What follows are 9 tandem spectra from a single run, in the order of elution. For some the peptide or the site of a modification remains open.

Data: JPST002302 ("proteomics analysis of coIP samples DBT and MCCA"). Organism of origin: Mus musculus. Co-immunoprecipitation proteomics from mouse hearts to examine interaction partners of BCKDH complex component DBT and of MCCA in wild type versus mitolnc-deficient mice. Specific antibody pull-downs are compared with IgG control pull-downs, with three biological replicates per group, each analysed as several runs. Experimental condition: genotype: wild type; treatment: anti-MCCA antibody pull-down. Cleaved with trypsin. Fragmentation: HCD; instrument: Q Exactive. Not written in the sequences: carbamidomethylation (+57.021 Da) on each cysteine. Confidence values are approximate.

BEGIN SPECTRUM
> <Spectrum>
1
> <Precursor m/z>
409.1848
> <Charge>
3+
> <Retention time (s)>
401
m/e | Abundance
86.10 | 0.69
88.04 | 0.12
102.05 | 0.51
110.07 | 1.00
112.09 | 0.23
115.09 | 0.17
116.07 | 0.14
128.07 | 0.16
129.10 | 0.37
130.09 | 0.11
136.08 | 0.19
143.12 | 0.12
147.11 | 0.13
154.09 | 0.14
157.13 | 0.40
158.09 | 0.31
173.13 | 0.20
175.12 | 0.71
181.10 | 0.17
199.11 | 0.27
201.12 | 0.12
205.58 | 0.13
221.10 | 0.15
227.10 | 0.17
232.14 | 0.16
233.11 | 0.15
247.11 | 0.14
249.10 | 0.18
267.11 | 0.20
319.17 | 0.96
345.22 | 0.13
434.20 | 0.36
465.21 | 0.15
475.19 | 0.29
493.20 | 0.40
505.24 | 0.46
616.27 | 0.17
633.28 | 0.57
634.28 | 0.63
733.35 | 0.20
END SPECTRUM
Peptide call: [Delta:H(2)C(2)]-EAEHVEADSGR
Chance of being right: 0.90
Also possible: none close
Labelled peaks:
110.07: immonium H
319.17: y3
175.12: y1
634.28: y6
102.05: immonium E
505.24: y5
493.20: b4
434.20: y4
158.09: y1-NH3
475.19: b4-H2O
199.11: a2
112.09: immonium R-NH3
733.35: y7
267.11: EH internal
249.10: EH-H2O internal
616.27: y6-H2O
227.10: b2
232.14: y2
128.07: a1
465.21: a4
247.11: b4²⁺
88.04: immonium D

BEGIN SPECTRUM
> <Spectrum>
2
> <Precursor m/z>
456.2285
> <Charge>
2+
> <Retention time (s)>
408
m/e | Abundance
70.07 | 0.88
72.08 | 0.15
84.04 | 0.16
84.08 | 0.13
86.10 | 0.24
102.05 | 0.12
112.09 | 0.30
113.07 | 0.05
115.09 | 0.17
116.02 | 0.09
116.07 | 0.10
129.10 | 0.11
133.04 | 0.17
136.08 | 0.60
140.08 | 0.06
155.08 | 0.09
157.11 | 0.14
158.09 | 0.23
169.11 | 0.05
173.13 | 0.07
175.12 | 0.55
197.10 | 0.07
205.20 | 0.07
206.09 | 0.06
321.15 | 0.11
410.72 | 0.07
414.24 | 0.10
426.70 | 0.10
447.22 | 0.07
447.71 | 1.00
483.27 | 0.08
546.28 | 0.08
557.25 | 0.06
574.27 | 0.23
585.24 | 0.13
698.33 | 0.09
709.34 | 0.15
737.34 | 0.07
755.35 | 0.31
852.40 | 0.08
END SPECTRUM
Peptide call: RGISCYR
Chance of being right: 0.99
Also possible: none close
Labelled peaks:
447.71: p-NH3²⁺
136.08: immonium Y
175.12: y1
755.35: y6
112.09: immonium R-NH3
86.10: immonium L/I
574.27: b5
158.09: y1-NH3
133.04: immonium C(cam)
709.34: a6
157.11: y1-H2O
585.24: y4
321.15: y2-NH3
414.24: b4
698.33: y5
546.28: a5
197.10: b2-NH3
737.34: b6
447.22: p-H2O²⁺
557.25: b5-NH3

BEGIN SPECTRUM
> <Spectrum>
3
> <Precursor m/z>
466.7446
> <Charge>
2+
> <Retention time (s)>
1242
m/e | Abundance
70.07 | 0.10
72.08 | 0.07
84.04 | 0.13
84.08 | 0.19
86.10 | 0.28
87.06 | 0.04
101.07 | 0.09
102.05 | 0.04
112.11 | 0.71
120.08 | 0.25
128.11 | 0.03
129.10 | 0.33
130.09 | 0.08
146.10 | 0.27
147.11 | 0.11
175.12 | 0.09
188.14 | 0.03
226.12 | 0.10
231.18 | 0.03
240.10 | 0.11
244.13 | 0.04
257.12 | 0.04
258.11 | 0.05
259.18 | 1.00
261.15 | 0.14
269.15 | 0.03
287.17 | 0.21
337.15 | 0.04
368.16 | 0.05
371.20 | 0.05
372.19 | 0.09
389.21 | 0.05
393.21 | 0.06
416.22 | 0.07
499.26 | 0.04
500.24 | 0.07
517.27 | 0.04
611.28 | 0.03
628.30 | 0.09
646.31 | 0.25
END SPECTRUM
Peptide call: [Delta:H(2)C(2)]-FLEQQNK
Chance of being right: 0.85
Also possible: none close
Labelled peaks:
259.18: a2
129.10: y1-H2O
86.10: immonium L/I
146.10: a1
646.31: y5
120.08: immonium F
287.17: b2
84.08: immonium K-NH3
261.15: y2
84.04: immonium E-H2O
147.11: y1
240.10: EQ-H2O internal
372.19: y3-NH3
628.30: y5-H2O
101.07: immonium Q
130.09: y1-NH3
500.24: y4-NH3
416.22: b3
371.20: y3-H2O
389.21: y3
258.11: EQ internal
499.26: y4-H2O
244.13: y2-NH3
517.27: y4
102.05: immonium E
87.06: immonium N
257.12: QQ internal

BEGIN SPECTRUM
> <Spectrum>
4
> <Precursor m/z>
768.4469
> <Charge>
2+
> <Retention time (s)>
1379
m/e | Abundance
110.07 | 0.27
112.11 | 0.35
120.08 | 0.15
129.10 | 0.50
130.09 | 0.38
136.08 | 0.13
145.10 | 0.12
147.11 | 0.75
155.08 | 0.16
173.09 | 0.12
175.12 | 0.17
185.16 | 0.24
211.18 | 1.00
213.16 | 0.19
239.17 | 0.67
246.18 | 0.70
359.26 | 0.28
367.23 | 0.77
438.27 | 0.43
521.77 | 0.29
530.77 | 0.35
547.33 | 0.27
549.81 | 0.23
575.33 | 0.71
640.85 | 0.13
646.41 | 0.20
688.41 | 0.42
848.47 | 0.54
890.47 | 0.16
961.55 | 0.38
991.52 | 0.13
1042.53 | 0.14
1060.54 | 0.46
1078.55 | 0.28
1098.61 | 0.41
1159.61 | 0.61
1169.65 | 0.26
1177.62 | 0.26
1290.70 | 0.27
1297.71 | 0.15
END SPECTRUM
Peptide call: [Delta:H(2)C(2)]-VLQAHISDTSVIVK
Chance of being right: 0.90
Also possible: none close
Labelled peaks:
211.18: a2
367.23: b3
147.11: y1
575.33: b5
246.18: y2
239.17: b2
1159.61: b11-H2O
848.47: y8
129.10: y1-H2O
1060.54: b10-H2O
438.27: b4
688.41: b6
1098.61: y10
130.09: y1-NH3
961.55: y9
530.77: b10-H2O²⁺
1078.55: b10
359.26: y3
1290.70: b12
547.33: a5
110.07: immonium H
1169.65: y11
1177.62: b11
185.16: VI-CO internal
549.81: y10²⁺
646.41: y6
213.16: VI internal
890.47: b8
1297.71: y12
640.85: y12-NH3²⁺
991.52: b9

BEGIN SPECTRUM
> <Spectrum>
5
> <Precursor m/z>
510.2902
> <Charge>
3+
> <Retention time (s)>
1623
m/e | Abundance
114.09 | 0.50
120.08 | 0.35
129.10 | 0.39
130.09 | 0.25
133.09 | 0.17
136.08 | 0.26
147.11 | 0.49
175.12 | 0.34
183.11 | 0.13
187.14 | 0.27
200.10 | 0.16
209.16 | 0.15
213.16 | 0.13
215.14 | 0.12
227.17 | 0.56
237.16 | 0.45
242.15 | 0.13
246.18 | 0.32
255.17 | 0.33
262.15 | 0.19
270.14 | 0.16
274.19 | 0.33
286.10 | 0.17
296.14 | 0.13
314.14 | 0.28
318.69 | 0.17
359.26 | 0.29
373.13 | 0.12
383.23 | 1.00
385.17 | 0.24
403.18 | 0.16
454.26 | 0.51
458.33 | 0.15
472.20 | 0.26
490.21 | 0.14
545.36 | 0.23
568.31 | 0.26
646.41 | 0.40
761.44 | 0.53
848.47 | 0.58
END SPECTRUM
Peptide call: [Acetyl]-VLQANISDTSVIVK
Chance of being right: 0.90
Also possible: none close
Labelled peaks:
383.23: b3
848.47: y8
227.17: a2
761.44: y7
454.26: b4
114.09: a1
147.11: y1
237.16: b2-H2O
646.41: y6
129.10: y1-H2O
255.17: b2
246.18: y2
359.26: y3
314.14: QAN internal
568.31: b5
130.09: y1-NH3
545.36: y5
200.10: QA internal
403.18: DTSV internal
458.33: y4
242.15: LQ internal
213.16: VI internal

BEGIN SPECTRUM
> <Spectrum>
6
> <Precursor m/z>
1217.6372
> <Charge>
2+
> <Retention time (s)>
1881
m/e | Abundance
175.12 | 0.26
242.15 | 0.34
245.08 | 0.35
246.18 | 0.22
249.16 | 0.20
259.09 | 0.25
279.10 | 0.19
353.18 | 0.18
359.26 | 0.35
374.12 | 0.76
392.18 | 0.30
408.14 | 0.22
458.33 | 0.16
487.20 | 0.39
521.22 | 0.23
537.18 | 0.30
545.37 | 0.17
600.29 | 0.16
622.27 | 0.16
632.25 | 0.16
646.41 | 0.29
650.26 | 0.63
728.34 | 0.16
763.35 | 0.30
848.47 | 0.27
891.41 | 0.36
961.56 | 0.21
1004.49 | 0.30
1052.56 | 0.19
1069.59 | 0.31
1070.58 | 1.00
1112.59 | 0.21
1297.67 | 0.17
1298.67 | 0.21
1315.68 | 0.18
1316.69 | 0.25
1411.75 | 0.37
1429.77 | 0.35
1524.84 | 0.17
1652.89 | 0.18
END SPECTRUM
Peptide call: LYEEEVCVLQ[Deamidated]AHISDTSVIVK at M+1
Chance of being right: 0.70
Also possible: LYEEEVCVLQAHISDTSVIVK at M+2 (prob. 0.15)
Labelled peaks for the first candidate:
487.20: EEEV internal
1411.75: y13
359.26: y3
763.35: b6
646.41: y6
848.47: y8
246.18: y2
1298.67: y12
961.56: y9
249.16: a2
545.37: y5
458.33: y4

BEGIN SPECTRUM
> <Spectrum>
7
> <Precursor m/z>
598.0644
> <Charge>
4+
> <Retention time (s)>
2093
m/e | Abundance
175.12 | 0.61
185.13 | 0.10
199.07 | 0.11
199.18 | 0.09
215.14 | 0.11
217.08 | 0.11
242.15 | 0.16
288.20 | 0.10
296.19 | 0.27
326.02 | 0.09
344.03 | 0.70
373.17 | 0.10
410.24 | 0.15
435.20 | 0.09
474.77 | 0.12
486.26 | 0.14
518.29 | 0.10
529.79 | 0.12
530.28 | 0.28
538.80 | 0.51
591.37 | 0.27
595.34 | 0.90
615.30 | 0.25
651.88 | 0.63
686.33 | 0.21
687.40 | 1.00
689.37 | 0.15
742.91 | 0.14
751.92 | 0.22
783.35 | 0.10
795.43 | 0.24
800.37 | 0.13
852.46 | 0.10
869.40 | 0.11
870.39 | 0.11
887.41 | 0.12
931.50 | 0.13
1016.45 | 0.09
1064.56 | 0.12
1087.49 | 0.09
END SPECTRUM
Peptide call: [Acetyl]-KSDLEANSEALIQEIDFLRR
Chance of being right: 0.85
Also possible: none close
Labelled peaks:
687.40: y11²⁺
595.34: y9²⁺
651.88: y10²⁺
175.12: y1
538.80: y8²⁺
530.28: y8-NH3²⁺
591.37: y4
296.19: y4²⁺
615.30: b5
795.43: y13²⁺
751.92: y12²⁺
686.33: b6
242.15: IQ internal
410.24: y6²⁺
689.37: y5-NH3
742.91: y12-H2O²⁺
486.26: b4
800.37: b7
931.50: y7-NH3
474.77: y7²⁺
887.41: b8
529.79: y8-H2O²⁺
199.07: SE-H2O internal
869.40: b8-H2O
217.08: SE internal
870.39: b8-NH3
373.17: b3
783.35: b7-NH3
852.46: y14²⁺
185.13: AL internal
1087.49: b10
1016.45: b9
435.20: b8-H2O²⁺

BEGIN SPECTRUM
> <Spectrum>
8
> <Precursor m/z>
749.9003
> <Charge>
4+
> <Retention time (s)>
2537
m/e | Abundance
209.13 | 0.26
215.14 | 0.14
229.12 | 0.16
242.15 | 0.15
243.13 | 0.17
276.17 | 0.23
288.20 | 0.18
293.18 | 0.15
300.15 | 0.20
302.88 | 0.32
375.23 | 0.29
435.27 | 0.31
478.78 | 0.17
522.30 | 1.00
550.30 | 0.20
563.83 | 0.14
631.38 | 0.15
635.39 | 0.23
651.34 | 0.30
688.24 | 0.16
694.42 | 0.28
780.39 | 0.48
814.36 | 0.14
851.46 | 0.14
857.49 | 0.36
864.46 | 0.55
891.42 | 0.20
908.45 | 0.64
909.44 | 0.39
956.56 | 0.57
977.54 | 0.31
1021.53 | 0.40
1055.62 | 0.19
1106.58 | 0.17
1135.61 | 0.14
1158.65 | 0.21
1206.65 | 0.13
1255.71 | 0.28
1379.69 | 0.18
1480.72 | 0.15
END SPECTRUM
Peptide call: KLQPNLYVVAELFTGSEELDNIFVTR at M+1
Chance of being right: 0.99
Also possible: none close
Labelled peaks:
522.30: y4
956.56: b8
864.46: y7
857.49: b7
977.54: y8
375.23: y3
694.42: b6
1255.71: b11
635.39: y5
276.17: y2
300.15: VAE internal
1055.62: b9
1379.69: y12
243.13: EL internal
1106.58: y9
478.78: b8²⁺
229.12: LD internal
1480.72: y13
242.15: LQ internal
563.83: b10²⁺
215.14: EL-CO internal

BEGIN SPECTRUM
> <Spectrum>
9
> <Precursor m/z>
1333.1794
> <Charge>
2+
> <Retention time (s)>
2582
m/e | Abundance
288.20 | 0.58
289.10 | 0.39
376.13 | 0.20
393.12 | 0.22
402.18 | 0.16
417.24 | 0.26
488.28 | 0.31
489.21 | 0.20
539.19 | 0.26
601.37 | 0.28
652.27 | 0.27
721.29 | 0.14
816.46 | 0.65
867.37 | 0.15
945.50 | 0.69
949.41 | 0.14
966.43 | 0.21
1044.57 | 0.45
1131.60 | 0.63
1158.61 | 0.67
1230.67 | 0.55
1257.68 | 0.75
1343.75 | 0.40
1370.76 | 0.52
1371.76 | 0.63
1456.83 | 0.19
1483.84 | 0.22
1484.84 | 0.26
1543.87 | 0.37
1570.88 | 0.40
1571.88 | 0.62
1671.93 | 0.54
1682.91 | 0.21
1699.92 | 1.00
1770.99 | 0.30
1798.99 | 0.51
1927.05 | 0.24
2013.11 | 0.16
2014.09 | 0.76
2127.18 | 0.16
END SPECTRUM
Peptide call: YSCQLN[Deamidated]QVQSLIVSVESQLAEIR
Chance of being right: 0.50
Also possible: YSCQLNQ[Deamidated]VQSLIVSVESQLAEIR (prob. 0.40); YSCQLNQVQSLIVSVESQLAEIR at M+1 (prob. 0.05)
Labelled peaks for the first candidate:
2014.09: y18
945.50: y8
816.46: y7
1131.60: y10
288.20: y2
1230.67: y11
1671.93: y15
1044.57: y9
1343.75: y12
289.10: CQ internal
1543.87: y14
488.28: y4
1770.99: y16
601.37: y5
652.27: b5
417.24: y3
539.19: b4
393.12: b3-H2O
376.13: SCQ internal
489.21: SCQL internal
1456.83: y13
402.18: CQL internal